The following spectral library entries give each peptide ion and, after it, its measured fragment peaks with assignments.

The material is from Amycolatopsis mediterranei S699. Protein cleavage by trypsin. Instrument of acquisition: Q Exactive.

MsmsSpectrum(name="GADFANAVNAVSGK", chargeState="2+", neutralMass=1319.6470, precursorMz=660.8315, mz=[101.071,120.081,129.066,129.102,130.087,147.113,172.108,175.119,178.053,185.165,186.088,187.109,191.118,204.134,207.878,207.902,210.025,214.118,219.113,231.113,234.123,235.107,244.092,262.118,263.103,270.109,285.155,291.165,315.129,334.140,346.139,356.193,361.189,363.165,389.182,390.233,391.162,412.146,416.194,417.178,434.200,461.272,462.196,470.234,483.185,519.220,541.273,558.298,559.213,575.312,630.252,674.382,687.335,745.419,834.404,842.433,859.462,891.439,913.477,930.498,962.468,1061.524,1077.566,1132.590], intensity=[32,100,36,18,5,6,5,12,74,7,15,5,19,17,16,7,12,5,14,5,29,49,97,24,20,16,26,90,11,12,6,6,21,25,6,31,17,5,5,16,14,22,13,12,5,5,5,23,19,67,13,65,5,59,5,13,96,26,11,87,59,18,12,5], ion=["a2","immonium F","b2","y1-H2O","y1-NH3","y1","","","","","int(AN)","y2-NH3","int(FA-CO)","y2","","","","int(VN)","int(FA)","","","int(DF-CO)","b3","","int(DF)","","int(NAV)","y3","","int(ADF)","","int(ANAV)","","a4","","y4","b4","","","","a5","y5","b5","","","","","","b6-NH3","y6","b7-NH3","y7","","y8","","y9-NH3","y9","","y10-NH3","y10","","","y11",""])
Confidence: secure, 99%

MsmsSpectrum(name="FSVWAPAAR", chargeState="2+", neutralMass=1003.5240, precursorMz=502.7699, mz=[70.066,72.081,86.097,89.060,120.081,120.090,127.086,129.101,130.065,133.086,144.081,157.133,159.091,159.113,162.091,175.119,178.053,183.113,185.127,185.165,187.087,187.108,201.122,207.112,209.025,217.097,229.118,233.164,235.108,240.133,258.123,258.158,261.158,286.154,303.685,316.164,342.203,395.264,397.217,414.245,416.258,458.593,485.281,500.283,545.295,564.276,599.344,632.333,663.341,671.360,712.427,745.410,770.429,776.431,827.453,857.456,891.454], intensity=[11,80,89,4,58,4,9,3,4,4,3,4,18,3,4,19,5,4,3,12,3,3,16,19,10,14,14,13,26,3,4,8,3,9,3,15,5,3,12,58,3,3,64,14,3,27,11,10,15,100,11,14,18,11,9,13,9], ion=["immonium P","immonium V","","","immonium F","","","","","","","","immonium W","int(SV-CO)","","y1","","","","","","int(SV)","","a2","","b2-H2O","","","b2","int(APA)","int(WA)","int(VW-CO)","","int(VW)","","b3-H2O","","","y4-NH3","y4","","","y5","","","","","","","y6","","","y7","","","y8",""])
Confidence: secure, 99%